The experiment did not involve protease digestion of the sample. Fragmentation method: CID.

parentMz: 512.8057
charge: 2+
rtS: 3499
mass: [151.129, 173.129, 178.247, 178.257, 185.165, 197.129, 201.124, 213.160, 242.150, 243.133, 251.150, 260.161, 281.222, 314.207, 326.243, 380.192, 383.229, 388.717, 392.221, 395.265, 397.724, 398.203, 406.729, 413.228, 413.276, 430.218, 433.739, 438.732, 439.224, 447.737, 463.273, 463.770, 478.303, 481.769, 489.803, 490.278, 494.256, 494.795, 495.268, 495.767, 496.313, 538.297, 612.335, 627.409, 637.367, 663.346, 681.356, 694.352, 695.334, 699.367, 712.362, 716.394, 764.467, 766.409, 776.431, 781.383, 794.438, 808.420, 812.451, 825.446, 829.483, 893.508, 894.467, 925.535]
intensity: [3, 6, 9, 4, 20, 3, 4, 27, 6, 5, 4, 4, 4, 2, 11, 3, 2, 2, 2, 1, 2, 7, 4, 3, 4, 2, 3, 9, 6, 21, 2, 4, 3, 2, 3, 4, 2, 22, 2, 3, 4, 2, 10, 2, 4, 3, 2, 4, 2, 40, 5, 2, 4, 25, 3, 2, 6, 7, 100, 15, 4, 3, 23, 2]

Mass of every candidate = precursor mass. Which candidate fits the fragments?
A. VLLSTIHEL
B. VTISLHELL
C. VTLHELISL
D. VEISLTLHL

Answer: A, VLLSTIHEL.

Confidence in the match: 0.99
Ion assignments: {"a2": 185.165, "b2": 213.160, "y2-H2O": 243.133, "int. IH": 251.150, "b3": 326.243, "y3-H2O": 380.192, "b4-H2O": 395.265, "y7-H2O++": 397.724, "y3": 398.203, "y7++": 406.729, "b4": 413.276, "y8++": 463.273, "b5-H2O": 496.313, "y5": 612.335, "b6": 627.409, "y6-H2O": 681.356, "y6": 699.367, "b7": 764.467, "y7-H2O": 794.438, "y7": 812.451, "b8": 893.508, "y8": 925.535}
Probably mixed in: SLLSHVEQL [z=2] - b2 201.124, y2 260.161, b3 314.207, b5 538.297, b6 637.367, y6 712.362, b7 766.409, y7 825.446, b8 894.467